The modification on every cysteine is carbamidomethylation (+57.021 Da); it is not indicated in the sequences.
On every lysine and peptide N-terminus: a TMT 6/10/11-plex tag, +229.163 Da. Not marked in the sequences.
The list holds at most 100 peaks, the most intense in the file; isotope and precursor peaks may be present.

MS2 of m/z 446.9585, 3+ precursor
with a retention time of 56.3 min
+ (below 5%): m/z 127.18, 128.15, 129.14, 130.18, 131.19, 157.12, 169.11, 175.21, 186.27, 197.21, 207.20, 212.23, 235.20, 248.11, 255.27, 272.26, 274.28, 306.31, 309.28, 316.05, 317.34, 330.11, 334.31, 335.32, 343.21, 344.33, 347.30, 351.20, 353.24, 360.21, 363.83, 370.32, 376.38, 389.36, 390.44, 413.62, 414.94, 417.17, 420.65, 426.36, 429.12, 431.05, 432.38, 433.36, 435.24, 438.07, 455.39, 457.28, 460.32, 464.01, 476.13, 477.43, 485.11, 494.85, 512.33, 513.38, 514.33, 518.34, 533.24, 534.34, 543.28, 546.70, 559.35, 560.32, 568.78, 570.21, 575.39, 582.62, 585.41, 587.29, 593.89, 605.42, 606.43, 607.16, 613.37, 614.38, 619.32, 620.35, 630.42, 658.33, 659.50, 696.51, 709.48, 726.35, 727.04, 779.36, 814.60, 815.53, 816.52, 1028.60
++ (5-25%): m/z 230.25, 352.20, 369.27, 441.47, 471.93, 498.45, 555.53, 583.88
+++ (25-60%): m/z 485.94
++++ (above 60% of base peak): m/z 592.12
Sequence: NLGVKPPR
Confidence in the match: 99%
PTMs: only the fixed ones
Mass error: -0.9 ppm
Share of listed intensity explained: 29%
Bonds covered: 7 of 7
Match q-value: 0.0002
Organism: Paratrimastix pyriformis
Measured neutral mass: 1337.854 Da
Fragment matches:
175.21 y1
255.27 y2-NH3
344.33 b1
352.20 y3-NH3
353.24 y3-NH3 M+1
369.27 y3
370.32 y3 M+1
457.28 b2
485.94 b5++
498.45 y7++
514.33 b3
534.34 b6++
613.37 b4
614.38 b4 M+1

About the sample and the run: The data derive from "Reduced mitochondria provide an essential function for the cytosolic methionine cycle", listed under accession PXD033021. Sample: Paratrimastix pyriformis. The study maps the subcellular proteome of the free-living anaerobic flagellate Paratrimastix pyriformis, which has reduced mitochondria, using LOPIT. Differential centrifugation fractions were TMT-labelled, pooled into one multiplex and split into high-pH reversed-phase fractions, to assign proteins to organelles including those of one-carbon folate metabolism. enzyme=trypsin. Spectra from Orbitrap Fusion, fragmentation method CID. Fragment m/z values are accurate only to about 0.5.